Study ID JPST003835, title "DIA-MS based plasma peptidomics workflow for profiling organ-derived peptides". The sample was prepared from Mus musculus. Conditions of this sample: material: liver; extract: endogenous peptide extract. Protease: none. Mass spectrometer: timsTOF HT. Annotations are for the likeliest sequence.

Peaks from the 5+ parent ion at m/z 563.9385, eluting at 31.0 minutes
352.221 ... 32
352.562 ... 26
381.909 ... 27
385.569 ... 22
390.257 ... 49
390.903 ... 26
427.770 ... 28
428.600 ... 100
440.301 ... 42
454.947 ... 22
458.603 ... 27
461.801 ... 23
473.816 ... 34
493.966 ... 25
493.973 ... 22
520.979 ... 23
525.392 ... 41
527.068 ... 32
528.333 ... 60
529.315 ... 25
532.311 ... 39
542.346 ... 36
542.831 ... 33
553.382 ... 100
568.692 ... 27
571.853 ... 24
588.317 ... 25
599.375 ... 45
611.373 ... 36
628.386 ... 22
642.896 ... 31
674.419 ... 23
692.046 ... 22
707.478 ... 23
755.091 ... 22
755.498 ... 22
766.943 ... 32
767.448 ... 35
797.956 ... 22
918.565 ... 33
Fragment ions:
b11 3+ 428.600
b4 440.301
b13 3+ 493.966
b14 3+ 532.311
b5 553.382
y10 2+ 611.373
y19 3+ 755.091
y13 2+ 766.943
y13 2+ M+1 767.448
b14 2+ 797.956
Possible sequences: {"RVLAIHKQHLSPVDTAYFRKPLLL": "low, 60%"}
Measured neutral mass: 2814.656 Da